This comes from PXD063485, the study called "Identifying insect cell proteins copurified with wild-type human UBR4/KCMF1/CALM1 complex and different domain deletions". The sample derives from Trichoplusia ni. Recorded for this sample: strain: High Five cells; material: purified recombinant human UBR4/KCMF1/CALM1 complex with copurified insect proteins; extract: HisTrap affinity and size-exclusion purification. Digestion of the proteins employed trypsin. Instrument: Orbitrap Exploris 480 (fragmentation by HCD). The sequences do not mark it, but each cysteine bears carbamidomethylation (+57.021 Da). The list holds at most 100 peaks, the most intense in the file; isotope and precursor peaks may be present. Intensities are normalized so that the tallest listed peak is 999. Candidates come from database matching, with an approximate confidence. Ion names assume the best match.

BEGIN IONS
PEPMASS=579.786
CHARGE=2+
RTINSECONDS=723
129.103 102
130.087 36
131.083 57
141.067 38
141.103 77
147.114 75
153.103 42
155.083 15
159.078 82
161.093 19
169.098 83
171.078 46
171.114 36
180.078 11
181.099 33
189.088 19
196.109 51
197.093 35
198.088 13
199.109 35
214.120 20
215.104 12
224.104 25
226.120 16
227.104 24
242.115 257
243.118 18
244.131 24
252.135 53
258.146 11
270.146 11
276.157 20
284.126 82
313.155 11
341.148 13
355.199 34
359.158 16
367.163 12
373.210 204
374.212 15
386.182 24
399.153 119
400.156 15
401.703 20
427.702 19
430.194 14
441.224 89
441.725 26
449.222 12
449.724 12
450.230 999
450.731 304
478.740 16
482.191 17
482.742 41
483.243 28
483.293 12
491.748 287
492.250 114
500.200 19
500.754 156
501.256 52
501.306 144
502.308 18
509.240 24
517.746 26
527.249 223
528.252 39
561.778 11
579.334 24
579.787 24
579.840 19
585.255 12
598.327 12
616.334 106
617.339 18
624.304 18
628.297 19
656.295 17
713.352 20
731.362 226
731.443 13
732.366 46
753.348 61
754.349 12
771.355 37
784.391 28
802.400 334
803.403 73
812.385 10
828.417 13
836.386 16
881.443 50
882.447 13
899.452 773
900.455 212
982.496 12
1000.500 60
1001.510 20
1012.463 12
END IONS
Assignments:
ion	m/z
y_1	147.114
y_2	276.157
y_3	373.210
y_4	501.306
y_5	616.334
y_6	731.362
y_7	802.400
y_7++	401.703
y_8	899.452
y_8++	450.230
y_9	1000.500
y_9++	500.754
b_2	159.078
b_10	1012.463
y_1-H2O	129.103
y_1-NH3	130.087
y_2-H2O	258.146
y_3-H2O	355.199
y_4-H2O	483.293
y_5-H2O	598.327
y_6-H2O	713.352
y_7-H2O	784.391
y_8-H2O	881.443
y_8-H2O++	441.224
y_9-H2O	982.496
y_9-H2O++	491.748
b_2-H2O	141.067
b_3-H2O	242.115
a_2	131.083
precursor++	579.787
internal-PA-CO	141.103
internal-ST-CO	161.093
internal-PA	169.098
internal-ST-H2O	171.078
internal-TP-CO	171.114
internal-TP-H2O	181.099
internal-ST	189.088
internal-TP	199.109
internal-PE	227.104
internal-DK	244.131
internal-TPA-H2O	252.135
internal-TPA	270.146
internal-PAD	284.126
internal-DDK	359.158
internal-PADD	399.153
internal-ADDK	430.194
internal-PADDK	527.249
internal-PADDKP	624.304
b_3-H2O isotope	243.118
y_3 isotope	374.212
internal-PADD isotope	400.156
y_8-H2O++ isotope	441.725
y_8++ isotope	450.731
y_9-H2O++ isotope	492.250
y_9++ isotope	501.256
y_4 isotope	502.308
internal-PADDK isotope	528.252
y_5 isotope	617.339
y_6 isotope	732.366
y_7 isotope	803.403
y_8-H2O isotope	882.447
y_8 isotope	900.455
y_9 isotope	1001.510
Peptide matches:
#1 ASTPADDKPEK [almost certain, 99%]
Chemical formula: C48H79N13O20
Calculated monoisotopic mass: 1157.5564 Da
Intensity explained: 89%
Cleavages seen: 9 of 10
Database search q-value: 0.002
Protein: Probable splicing factor, arginine/serine-rich 7 (LOC113503821, A0A7E5WLV7)
Position in protein: 426-436
Precursor neutral mass: 1157.557 Da